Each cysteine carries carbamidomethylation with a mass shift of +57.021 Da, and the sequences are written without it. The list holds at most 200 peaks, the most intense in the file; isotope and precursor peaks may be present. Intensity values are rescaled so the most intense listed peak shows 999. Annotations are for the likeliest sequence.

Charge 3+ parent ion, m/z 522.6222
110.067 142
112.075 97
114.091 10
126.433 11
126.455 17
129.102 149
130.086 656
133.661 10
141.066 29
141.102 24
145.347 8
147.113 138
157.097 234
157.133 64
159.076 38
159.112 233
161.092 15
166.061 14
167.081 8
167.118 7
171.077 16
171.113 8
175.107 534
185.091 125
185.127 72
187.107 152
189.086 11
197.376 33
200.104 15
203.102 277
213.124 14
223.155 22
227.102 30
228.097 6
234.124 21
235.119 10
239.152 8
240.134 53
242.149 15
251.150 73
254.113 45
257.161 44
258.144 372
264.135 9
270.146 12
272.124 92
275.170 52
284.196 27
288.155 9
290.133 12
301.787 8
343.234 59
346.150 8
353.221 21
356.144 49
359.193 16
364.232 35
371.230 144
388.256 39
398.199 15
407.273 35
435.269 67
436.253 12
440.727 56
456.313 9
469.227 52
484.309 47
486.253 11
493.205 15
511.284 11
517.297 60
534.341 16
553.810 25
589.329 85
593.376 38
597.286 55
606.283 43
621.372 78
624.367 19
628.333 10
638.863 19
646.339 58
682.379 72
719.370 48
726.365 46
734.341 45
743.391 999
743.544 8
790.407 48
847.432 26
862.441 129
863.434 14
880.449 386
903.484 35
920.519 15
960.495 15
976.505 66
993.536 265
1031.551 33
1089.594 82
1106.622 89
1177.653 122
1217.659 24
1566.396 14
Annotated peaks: 147.113: y1 +K; 275.170: y2 +Q; 388.256: y3 +L; 517.297: y4 +E; 646.339: y5 +E; 743.391: y6 +P; 880.449: y7 +H; 440.727: y7++; 993.536: y8 +I; 1106.622: y9 +I; 553.810: y9++; 1177.653: y10 +A; 589.329: y10++; 638.863: y11++ +V; 682.379: y12++ +S; 203.102: b2 +TT; 290.133: b3 +S; 920.519: b9; 129.102: y1-H2O; 130.086: y1-NH3; 257.161: y2-H2O; 258.144: y2-NH3; 371.230: y3-NH3; 628.333: y5-H2O; 726.365: y6-NH3; 862.441: y7-H2O; 976.505: y8-NH3; 1089.594: y9-NH3; 185.091: b2-H2O; 272.124: b3-H2O; 1031.551: b10-H2O; 175.107: a2; 157.133: int AI-CO; 159.112: int SV-CO; 161.092: int TS-CO; 171.077: int TS-H2O; 171.113: int VA; 185.127: int AI; 187.107: int SV; 189.086: int TS; 223.155: int IH-CO; 227.102: int PE; 235.119: int HP; 242.149: int LQ; 251.150: int IH; 270.146: int TSV-H2O; 284.196: int VAI; 288.155: int TSV; 356.144: int PEE; 359.193: int TSVA; 364.232: int IIH; 435.269: int AIIH; 469.227: int PEEL; 493.205: int HPEE; 597.286: int PEELQ
Likeliest peptide: TTSVAIIHPEELQK
Confidence in the match: very strong, 99%
Not ruled out: none found
Molecular formula: C69H116N18O23
Matched intensity: 80%
Backbone bonds with an ion: 12 of 13
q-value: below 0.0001
Source protein: N-acetyltransferase domain-containing protein (SMACR_01258, A0A8S8ZUM6)
Position in protein: 304-317
Neutral mass: 1564.845 Da

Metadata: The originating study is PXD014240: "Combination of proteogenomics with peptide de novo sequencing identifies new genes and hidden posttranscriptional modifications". Sample species: Sordaria macrospora. Sample conditions: strain: R19027 (wild type); genotype: wild type; genome: PRJNA391581; material: mycelium; time: 7 days; medium: BMM liquid medium; method: trypsin digestion, pH 8. Digestion protease: trypsin.